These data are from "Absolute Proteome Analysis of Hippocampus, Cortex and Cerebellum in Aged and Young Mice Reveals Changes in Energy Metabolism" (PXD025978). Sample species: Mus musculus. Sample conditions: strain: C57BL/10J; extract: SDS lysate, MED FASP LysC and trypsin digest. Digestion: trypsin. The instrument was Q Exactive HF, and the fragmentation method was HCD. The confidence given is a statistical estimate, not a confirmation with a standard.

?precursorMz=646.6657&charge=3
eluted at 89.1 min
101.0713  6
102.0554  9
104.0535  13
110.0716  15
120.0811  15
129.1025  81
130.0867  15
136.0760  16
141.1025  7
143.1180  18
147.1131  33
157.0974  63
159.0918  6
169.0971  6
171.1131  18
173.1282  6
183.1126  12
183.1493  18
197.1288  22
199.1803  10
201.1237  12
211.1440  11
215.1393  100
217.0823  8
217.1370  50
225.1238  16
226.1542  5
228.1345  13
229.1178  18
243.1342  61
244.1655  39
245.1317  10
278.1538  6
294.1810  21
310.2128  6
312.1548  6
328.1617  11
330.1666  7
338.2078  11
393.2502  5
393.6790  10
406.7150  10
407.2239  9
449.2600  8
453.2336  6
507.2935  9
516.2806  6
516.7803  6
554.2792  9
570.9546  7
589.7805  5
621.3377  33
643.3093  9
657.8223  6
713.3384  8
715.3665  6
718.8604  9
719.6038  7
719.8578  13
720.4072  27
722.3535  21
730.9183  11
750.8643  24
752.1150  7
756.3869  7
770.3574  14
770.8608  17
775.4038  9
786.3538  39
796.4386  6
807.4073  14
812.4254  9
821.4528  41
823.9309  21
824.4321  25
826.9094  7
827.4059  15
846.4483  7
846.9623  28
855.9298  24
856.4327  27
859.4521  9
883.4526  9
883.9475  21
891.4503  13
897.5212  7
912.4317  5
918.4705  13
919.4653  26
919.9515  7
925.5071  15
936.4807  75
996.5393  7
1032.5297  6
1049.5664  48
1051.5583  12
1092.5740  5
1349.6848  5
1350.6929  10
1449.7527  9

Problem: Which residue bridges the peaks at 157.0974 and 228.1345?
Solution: Spacing 71.0371 -> alanine (A), residue mass 71.0371.

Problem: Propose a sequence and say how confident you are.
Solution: GVAPLWMRQIPYTM(+15.99)MK
Probability: 85%
Also possible: GVAPLWM(+15.99)RQIPYTMMK (10%)

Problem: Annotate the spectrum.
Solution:
y1: 147.1131
y2: 278.1538
y6: 786.3538
y6^2+: 393.6790
y10^2+: 657.8223
y11^2+: 750.8643
y12^2+: 807.4073
y13^2+: 855.9298
y13^3+: 570.9546
y14^2+: 891.4503
b2: 157.0974
b3: 228.1345
y1-NH3: 130.0867
y6-CH4SO: 722.3535
y11-CH4SO^2+: 718.8604
y12-CH4SO^2+: 775.4038
y13-CH4SO^2+: 823.9309
y14-CH4SO^2+: 859.4521
a2: 129.1025
internal-PLWMRQ: 812.4254
imm. Q: 101.0713
imm. M: 104.0535
imm. Y: 136.0760
imm. W: 159.0918
y13-CH4SO^2+ 13C: 824.4321
y13^2+ 13C: 856.4327
Probably co-isolated: ELLDTVNNVFK, charge 2, m/z 646.35; its peaks: b2 243.1342, y2 294.1810, y3 393.2502, y4 507.2935, y5 621.3377, y6 720.4072, y7 821.4528, y8 936.4807, y9 1049.5664